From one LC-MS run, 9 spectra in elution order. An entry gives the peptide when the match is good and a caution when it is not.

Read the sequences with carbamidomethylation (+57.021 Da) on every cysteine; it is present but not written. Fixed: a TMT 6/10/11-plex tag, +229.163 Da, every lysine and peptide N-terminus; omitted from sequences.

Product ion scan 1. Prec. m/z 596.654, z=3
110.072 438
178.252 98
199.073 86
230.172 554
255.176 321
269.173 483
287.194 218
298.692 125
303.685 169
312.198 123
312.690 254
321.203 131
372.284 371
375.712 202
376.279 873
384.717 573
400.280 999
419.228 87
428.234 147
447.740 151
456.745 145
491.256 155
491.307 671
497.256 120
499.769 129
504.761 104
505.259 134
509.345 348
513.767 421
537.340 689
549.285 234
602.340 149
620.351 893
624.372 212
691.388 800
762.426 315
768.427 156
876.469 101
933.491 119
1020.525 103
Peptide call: unidentified

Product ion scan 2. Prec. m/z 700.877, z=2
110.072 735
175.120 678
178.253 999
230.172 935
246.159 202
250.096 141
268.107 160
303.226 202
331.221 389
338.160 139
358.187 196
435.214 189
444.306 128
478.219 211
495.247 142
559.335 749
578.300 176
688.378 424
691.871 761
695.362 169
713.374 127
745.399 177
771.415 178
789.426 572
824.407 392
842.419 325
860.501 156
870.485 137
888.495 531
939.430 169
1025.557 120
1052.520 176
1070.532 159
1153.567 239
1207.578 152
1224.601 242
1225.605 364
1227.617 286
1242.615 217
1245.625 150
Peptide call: TIDETVH[Oxidation]NAR (doubtful, 35%)
Peak identities: y1 175.12, y2 246.16, y6 713.37, y7 842.42, y9 1070.53, b1 331.22, b2 444.31, b3 559.34, b4 688.38, b5 789.43, b6 888.50, b8 2+ 578.30, y4-H2O 495.25, y6-H2O 695.36, y7-H2O 824.41, y8-H2O 939.43, y9-H2O 1052.52, b5-H2O 771.42, b6-H2O 870.49, a1 303.23, a6 860.50, precursor-H2O 2+ 691.87, H[Oxidation]N internal 268.11, immonium H 110.07, cleaved tag 230.17

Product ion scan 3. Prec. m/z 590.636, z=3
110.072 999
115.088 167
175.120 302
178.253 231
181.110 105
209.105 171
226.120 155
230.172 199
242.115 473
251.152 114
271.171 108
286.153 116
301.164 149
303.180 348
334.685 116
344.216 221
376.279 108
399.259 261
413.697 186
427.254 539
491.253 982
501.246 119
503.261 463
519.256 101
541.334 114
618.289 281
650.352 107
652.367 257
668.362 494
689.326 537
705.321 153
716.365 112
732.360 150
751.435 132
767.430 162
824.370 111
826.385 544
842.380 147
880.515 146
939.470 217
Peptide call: GGM[Oxidation]P[Oxidation]QVLHADAEQR (leaning, 70%)
Peak identities: y1 175.12, y2 303.18, y4 503.26, y5 618.29, y6 689.33, y7 826.39, y7 2+ 413.70, y8 939.47, b2 344.22, b3 491.25, b5 732.36, y2-NH3 286.15, b3-CH4SO 427.25, b5-CH4SO 668.36, b6-CH4SO 767.43, b7-CH4SO 880.52, HA-CO internal 181.11, HA internal 209.11, P[Oxidation]Q internal 242.12, LH internal 251.15, immonium H 110.07, cleaved tag 230.17

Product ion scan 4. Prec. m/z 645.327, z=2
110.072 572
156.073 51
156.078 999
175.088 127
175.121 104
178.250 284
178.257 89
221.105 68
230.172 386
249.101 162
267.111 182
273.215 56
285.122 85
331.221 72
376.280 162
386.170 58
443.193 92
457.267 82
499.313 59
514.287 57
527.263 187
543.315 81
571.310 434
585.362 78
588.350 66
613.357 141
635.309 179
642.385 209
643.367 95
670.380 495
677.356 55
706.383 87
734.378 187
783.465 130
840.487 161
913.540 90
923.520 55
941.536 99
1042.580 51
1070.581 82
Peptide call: M[Oxidation]GSNVIGTEH (confident, 99%)
Formula: C50[13C]4H89N14[15N]O19S; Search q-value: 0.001; Order not shown by the fragments: M1-N4
Peak identities: y1 156.08, y2 285.12, y3 386.17, y4 443.19, b4 635.31, b5 734.38, y2-H2O 267.11, b3-CH4SO 457.27, b4-CH4SO 571.31, b5-CH4SO 670.38, b6-CH4SO 783.47, b7-CH4SO 840.49, b8-CH4SO 941.54, b9-CH4SO 1070.58, a5 706.38, immonium H 110.07, cleaved tag 230.17

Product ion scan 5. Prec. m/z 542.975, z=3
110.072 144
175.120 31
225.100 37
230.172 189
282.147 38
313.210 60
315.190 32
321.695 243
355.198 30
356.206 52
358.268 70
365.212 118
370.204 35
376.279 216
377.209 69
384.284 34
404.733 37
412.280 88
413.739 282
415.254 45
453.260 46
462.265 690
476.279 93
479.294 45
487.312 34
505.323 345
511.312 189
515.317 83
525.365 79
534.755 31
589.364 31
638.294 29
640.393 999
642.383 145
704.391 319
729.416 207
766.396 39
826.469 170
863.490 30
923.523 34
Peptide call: M[Oxidation]VLDPPSHEK (confident, 99%)
Formula: C66[13C]8H121N15[15N]2O21S; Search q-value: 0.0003; Order not shown by the fragments: none
Peak identities: y1 376.28, y2 505.32, y3 642.38, y3 2+ 321.70, y4 729.42, y4 2+ 365.21, y5 826.47, y5 2+ 413.74, y6 923.52, y6 2+ 462.27, b1 377.21, b2 476.28, b3 589.36, b4 704.39, y1-H2O 358.27, y2-H2O 487.31, y4-H2O 2+ 356.21, y5-H2O 2+ 404.73, y6-H2O 2+ 453.26, b2-CH4SO 412.28, b3-CH4SO 525.37, b4-CH4SO 640.39, SH internal 225.10, PPS internal 282.15, immonium H 110.07, cleaved tag 230.17

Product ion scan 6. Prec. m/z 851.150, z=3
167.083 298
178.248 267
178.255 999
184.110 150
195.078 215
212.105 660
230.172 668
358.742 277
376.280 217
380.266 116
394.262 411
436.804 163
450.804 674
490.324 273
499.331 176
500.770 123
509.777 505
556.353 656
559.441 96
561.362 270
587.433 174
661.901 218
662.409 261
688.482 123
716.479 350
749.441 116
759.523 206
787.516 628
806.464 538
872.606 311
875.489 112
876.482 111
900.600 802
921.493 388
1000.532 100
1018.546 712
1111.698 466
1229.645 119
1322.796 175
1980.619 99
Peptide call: KEALPNPNPNPN[Deamidated]GSTANK (confident, 99%)
Formula: C102[13C]12H186N27[15N]3O35; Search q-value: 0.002; Order not shown by the fragments: P7-N8, P9-N10
Peak identities: y1 376.28, y2 490.32, y3 561.36, y4 662.41, y5 749.44, y6 806.46, y7 921.49, y8 1018.55, y8 2+ 509.78, y10 1229.65, b1 587.43, b2 716.48, b2 2+ 358.74, b3 787.52, b3 2+ 394.26, b4 900.60, b4 2+ 450.80, b5 2+ 499.33, b6 1111.70, b6 2+ 556.35, b8 1322.80, b8 2+ 661.90, y8-H2O 1000.53, y8-H2O 2+ 500.77, a1 559.44, a2 688.48, a3 759.52, a4 872.61, PN-CO internal 184.11, PN internal 212.11, cleaved tag 230.17

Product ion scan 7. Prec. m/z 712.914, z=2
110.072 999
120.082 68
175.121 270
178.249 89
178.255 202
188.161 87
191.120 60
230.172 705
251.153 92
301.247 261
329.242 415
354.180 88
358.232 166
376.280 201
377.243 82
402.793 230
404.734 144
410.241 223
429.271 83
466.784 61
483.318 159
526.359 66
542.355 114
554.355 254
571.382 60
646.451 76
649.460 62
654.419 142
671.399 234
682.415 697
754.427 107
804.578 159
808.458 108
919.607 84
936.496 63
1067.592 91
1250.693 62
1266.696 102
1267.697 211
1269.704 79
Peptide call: QALEHLTLDR (confident, 99%)
Formula: C59[13C]4H106N17[15N]O19; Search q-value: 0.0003; Order not shown by the fragments: L6-D9
Peak identities: y1 175.12, y6 754.43, y9 1067.59, b1 358.23, b2 429.27, b3 542.36, b4 671.40, b5 808.46, b5 2+ 404.73, immonium H 110.07, cleaved tag 230.17

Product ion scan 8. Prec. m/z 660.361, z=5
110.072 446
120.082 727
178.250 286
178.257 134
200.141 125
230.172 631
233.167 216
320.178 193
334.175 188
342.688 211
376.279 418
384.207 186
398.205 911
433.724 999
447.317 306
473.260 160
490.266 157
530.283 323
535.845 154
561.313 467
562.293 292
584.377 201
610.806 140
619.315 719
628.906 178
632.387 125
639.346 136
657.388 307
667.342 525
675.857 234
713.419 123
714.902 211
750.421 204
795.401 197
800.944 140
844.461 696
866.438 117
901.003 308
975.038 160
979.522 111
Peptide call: unidentified

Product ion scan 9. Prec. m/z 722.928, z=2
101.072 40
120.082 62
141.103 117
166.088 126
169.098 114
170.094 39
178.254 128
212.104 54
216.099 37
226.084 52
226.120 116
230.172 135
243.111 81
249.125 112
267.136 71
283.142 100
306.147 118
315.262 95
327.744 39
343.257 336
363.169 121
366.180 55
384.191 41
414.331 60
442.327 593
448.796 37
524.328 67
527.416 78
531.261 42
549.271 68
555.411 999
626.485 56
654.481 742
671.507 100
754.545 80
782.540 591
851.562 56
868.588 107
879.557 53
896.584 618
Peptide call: LVLVQNPAGGTF (confident, 99%)
Formula: C64[13C]4H110N15[15N]O18; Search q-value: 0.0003; Order not shown by the fragments: P7-G10
Peak identities: y1 166.09, y2 267.14, y6 549.27, b1 343.26, b2 442.33, b3 555.41, b4 654.48, b5 782.54, b6 896.58, y2-H2O 249.13, y3-H2O 306.15, y4-H2O 363.17, y6-H2O 531.26, b6-NH3 879.56, a1 315.26, a2 414.33, a3 527.42, a4 626.49, a5 754.55, a6 868.59, PA-CO internal 141.10, PA internal 169.10, NP internal 212.10, GGT internal 216.10, PAG internal 226.12, QN internal 243.11, NPA internal 283.14, PAGGT internal 384.19, immonium Q 101.07, immonium F 120.08, cleaved tag 230.17

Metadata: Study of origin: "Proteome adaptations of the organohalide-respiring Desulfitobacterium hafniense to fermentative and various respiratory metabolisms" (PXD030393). Taxon: Desulfitobacterium hafniense DCB-2. Experimental condition: strain: DCB-2; material: cells; extract: OFF-Gel peptide fraction; fraction: 05. enzyme=trypsin. Recorded with HCD fragmentation (instrument: Orbitrap Fusion Lumos).